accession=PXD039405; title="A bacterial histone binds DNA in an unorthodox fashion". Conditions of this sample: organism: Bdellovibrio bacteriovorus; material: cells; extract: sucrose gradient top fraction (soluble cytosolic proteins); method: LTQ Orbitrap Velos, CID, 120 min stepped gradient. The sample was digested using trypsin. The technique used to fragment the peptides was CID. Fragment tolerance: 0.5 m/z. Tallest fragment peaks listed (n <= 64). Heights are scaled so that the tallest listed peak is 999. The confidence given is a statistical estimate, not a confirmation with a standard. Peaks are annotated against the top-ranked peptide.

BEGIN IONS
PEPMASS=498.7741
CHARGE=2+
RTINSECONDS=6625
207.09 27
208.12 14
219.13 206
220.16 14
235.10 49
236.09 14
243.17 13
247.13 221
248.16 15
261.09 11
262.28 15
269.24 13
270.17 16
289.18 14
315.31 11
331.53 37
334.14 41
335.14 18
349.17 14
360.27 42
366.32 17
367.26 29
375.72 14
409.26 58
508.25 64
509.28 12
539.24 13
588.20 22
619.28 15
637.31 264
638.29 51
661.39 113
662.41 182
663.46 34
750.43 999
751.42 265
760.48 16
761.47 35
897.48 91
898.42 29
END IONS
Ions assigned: y3 +FDK (409.26) | y4 +V (508.25) | y5 +E (637.31) | y6 +I (750.43) | y7 +F (897.48) | b2 +VF (247.13) | b3 +I (360.27) | b5 +EV (588.20) | a2 (219.13) | y4 iso1 (509.28) | y5 iso1 (638.29) | y6 iso1 (751.42) | y7 iso1 (898.42)
Possible peptides:
- VFIEVFDK (0.99)
Chemical formula: C49H73N9O13
Explained intensity: 74%
Bond coverage: 5 of 7
Protein match: GMP synthase [glutamine-hydrolyzing] (guaA, Q6MLD2)
Protein's organism: Bdellovibrio bacteriovorus
Precursor neutral mass: 995.534 Da